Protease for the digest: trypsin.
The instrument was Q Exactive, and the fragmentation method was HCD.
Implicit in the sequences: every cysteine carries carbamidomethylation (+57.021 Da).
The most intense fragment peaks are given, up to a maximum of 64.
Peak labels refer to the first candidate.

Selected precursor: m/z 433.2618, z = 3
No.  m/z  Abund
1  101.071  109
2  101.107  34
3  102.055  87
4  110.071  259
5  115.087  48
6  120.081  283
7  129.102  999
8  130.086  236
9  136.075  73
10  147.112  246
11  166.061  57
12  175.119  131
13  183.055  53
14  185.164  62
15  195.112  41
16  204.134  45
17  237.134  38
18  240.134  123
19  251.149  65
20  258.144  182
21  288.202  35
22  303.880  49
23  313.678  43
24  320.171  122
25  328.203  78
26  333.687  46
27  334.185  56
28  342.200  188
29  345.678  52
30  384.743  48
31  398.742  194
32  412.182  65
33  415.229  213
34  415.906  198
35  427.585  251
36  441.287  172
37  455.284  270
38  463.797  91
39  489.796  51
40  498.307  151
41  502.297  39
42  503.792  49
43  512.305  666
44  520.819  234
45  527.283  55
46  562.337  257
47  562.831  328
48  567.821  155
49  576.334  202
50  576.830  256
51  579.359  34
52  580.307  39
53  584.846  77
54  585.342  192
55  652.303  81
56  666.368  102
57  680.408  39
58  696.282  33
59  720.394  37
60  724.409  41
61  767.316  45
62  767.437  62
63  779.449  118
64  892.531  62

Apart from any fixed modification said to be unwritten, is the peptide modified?
Modifications to report: none.

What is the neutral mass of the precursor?
Evaluating 3 × (m/z − 1.00728) gives 1296.764 Da.

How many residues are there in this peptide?
It contains 10 residues.

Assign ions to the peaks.
- immonium Q, 101.071
- immonium K, 101.107
- immonium E, 102.055
- y1-H2O, 129.102
- y1-NH3, 130.086
- y1, 147.112
- y3(2+), 195.112
- y2-NH3, 258.144
- b5-NH3(2+), 333.687
- b5(2+), 342.200
- b6(2+), 398.742
- precursor-NH3(3+), 427.585
- b7(2+), 455.284
- y4, 502.297
- b8-NH3(2+), 503.792
- b8(2+), 512.305
- b9-NH3(2+), 567.821
- b9(2+), 576.334
- b5-NH3, 666.368
- b6-NH3, 779.449
- b7-NH3, 892.531

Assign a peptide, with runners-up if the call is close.
1. IRRQELLNQK	99%

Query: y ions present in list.
y1, y3 and y4.

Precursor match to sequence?
Calc. m/z 433.2615, error +0.7 ppm.

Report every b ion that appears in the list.
b5, b6, b7, b8 and b9.

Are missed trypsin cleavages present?
2 missed: after R2 and R3.